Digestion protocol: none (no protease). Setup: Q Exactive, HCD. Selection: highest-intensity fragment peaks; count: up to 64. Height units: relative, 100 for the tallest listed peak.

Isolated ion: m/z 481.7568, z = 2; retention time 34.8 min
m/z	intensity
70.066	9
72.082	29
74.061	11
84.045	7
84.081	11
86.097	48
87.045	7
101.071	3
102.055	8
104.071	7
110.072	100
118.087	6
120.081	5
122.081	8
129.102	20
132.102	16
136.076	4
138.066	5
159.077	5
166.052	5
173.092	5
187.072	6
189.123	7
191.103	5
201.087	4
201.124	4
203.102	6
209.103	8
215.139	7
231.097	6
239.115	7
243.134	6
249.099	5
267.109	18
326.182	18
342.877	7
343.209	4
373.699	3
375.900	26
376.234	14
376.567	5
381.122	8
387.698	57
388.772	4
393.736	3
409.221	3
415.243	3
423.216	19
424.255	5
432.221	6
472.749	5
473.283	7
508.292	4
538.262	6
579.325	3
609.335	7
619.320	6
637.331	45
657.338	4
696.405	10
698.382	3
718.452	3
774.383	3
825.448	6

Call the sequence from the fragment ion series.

Neutral mass 961.499 Da (precursor m/z 481.7568, 2+).

Take water plus a proton (19.018) as the start and read the y series from the C-terminus:
y1 118.087: +99.069 = V
y2 189.123: +71.036 = A
y3 326.182: +137.059 = H
y? 696.405: +370.223 = an unassigned stretch
y? 825.448: +129.043 = E
Gap between the last y ion and the whole peptide (MH+): 137.06 = H

b ladder (N-terminus first), start = proton (1.007):
b2 267.109: +266.102 = possibly E + H (order not shown)
b? 538.262: +271.153 = an unassigned stretch
b? 637.331: +99.069 = V
b? 774.383: +137.052 = H
From the last b ion to the whole peptide (MH+, less water): 170.11 = possibly A + V, or G + L/I (order not shown)

Partial sequence: HE(271.153 Da)VHAV.

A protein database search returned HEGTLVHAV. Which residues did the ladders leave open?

- GTL: calculated 271.153, observed 271.153
Total: 961.498 Da calculated, 961.499 Da from the precursor.

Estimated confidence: almost certain, 99%
Fragment ions:
72.082	Imm-V
74.061	Imm-T
84.045	Imm-E-H2O
86.097	Imm-L/I
102.055	Imm-E
110.072	Imm-H
118.087	y1
159.077	internal-GT
187.072	internal-EG
189.123	y2
209.103	internal-HA
215.139	internal-TL
239.115	a2
249.099	b2-H2O
267.109	b2
326.182	y3
387.698	b7++
423.216	b8++
472.749	p-H2O++
538.262	b5
609.335	a6
619.320	b6-H2O
637.331	b6
696.405	y7
774.383	b7
825.448	y8